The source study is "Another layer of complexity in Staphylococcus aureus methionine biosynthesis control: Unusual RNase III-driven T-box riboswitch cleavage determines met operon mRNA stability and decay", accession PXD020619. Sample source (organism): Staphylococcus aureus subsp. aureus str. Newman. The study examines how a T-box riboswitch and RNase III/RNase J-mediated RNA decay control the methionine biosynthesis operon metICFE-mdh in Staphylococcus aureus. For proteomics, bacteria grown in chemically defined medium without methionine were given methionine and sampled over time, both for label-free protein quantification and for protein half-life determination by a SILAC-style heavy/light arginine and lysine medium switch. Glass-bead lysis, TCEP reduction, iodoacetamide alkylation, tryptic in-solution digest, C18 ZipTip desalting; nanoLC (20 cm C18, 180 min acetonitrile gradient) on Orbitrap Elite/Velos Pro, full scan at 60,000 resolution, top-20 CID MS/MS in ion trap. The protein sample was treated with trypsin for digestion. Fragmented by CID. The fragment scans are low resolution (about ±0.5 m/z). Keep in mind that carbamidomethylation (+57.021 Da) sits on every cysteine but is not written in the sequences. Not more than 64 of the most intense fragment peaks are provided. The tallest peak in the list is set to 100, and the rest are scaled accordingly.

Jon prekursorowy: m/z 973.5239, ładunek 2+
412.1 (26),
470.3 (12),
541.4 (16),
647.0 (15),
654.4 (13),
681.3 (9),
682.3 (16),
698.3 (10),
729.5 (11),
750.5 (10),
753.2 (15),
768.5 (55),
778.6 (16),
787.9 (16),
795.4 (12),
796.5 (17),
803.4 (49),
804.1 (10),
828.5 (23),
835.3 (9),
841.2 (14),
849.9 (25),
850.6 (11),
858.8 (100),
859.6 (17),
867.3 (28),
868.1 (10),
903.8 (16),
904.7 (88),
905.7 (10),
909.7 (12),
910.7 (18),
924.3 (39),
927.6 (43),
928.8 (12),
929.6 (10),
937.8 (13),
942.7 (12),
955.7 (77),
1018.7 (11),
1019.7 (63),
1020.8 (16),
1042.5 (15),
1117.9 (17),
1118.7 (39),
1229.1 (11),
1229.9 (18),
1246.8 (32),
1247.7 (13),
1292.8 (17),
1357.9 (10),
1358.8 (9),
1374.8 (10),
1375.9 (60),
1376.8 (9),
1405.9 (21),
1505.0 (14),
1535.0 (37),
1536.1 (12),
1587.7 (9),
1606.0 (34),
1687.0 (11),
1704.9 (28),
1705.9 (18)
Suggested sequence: VLQTEEQVDK(+8.01)NIEGISK(+8.01) (prob. 0.99)
Formula: C70[13C]12H140N18[15N]4O31; Error: -0.3 ppm; Intensity explained: 58%; Backbone bonds with an ion: 13 of 16; Protein: Tyrosine--tRNA ligase (tyrS, A6QHR2); Position in protein: 89-105; Species: Staphylococcus aureus; Neutral mass: 1945.033 Da; Stretches of unproven order: L2-Q3, G14-I15, S16-K17
Assigned peaks: {"y5": 541.4, "b11²⁺": 647.0, "y6": 654.4, "y7-H2O": 750.5, "y13²⁺": 753.2, "y7": 768.5, "y14²⁺": 803.4, "b7": 828.5, "y8": 904.7, "y8 iso1": 905.7, "b8-H2O": 909.7, "y16²⁺": 924.3, "b8": 927.6, "b8 iso1": 928.8, "y9": 1019.7, "y9 iso1": 1020.8, "b9": 1042.5, "y10": 1118.7, "y11": 1246.8, "y11 iso1": 1247.7, "b11": 1292.8, "y12": 1375.9, "y12 iso1": 1376.8, "b12": 1405.9, "y13": 1505.0, "b13": 1535.0, "b13 iso1": 1536.1, "y14": 1606.0, "b15-H2O": 1687.0, "b15": 1704.9, "b15 iso1": 1705.9}